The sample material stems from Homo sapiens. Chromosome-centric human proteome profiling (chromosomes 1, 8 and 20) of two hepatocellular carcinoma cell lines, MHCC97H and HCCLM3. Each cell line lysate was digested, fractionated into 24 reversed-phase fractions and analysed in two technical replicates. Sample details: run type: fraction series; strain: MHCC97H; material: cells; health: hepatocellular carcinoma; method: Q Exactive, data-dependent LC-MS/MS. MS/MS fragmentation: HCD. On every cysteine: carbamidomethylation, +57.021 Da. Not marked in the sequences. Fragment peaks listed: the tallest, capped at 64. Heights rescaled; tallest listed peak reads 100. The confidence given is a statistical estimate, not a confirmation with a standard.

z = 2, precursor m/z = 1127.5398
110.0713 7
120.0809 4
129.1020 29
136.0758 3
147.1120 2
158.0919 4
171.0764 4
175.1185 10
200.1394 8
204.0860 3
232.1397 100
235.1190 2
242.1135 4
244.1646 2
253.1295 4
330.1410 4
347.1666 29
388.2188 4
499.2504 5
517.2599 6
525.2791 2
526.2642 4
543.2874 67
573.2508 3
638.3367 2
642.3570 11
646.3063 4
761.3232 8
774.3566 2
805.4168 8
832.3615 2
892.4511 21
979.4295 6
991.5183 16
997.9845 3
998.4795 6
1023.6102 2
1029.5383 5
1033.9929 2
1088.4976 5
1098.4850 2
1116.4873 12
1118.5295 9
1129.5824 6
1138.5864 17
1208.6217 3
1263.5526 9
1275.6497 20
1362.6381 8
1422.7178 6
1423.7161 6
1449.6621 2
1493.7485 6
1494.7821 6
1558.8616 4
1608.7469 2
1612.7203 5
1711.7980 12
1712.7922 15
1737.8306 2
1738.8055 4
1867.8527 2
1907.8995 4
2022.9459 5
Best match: TSAKEEDAFHFVSYVPVN[Deamidated]GR - 99%
Formula: C101H148N26O33
Mass error: -2.3 ppm
Bond coverage: 16 of 19
Source protein: Ubiquitin carboxyl-terminal hydrolase isozyme L5 (UCHL5, Q9Y5K5)
Protein positions: 155-174
Organism: Homo sapiens
Order not shown by the fragments: T1-A3, P16-V17
Explained peaks:
232.14: y2
543.29: y5
347.17: y3
892.45: y8
1275.65: y11
1138.59: y10
991.52: y9
1712.79: b15 isotope
1711.80: b15
1116.49: b10
642.36: y6
175.12: y1
1118.53: precursor-H2O^2+
1263.55: b11
1362.64: b12
200.14: internal AK
805.42: y7
761.32: b7
110.07: immonium H
979.43: b9
1493.75: y13
1423.72: y12 isotope
517.26: b5
1422.72: y12
998.48: y17^2+ isotope
1612.72: b14
1088.50: a10
2022.95: b18
499.25: b5-H2O
330.14: y3-NH3
120.08: immonium F
526.26: y5-NH3
242.11: b3-H2O
388.22: b4
646.31: b6
1907.90: b17
158.09: y1-NH3
171.08: b2-H2O
997.98: y17^2+
136.08: immonium Y
1449.66: b13
1098.49: b10-H2O
832.36: b8
638.34: y11^2+
1737.83: y15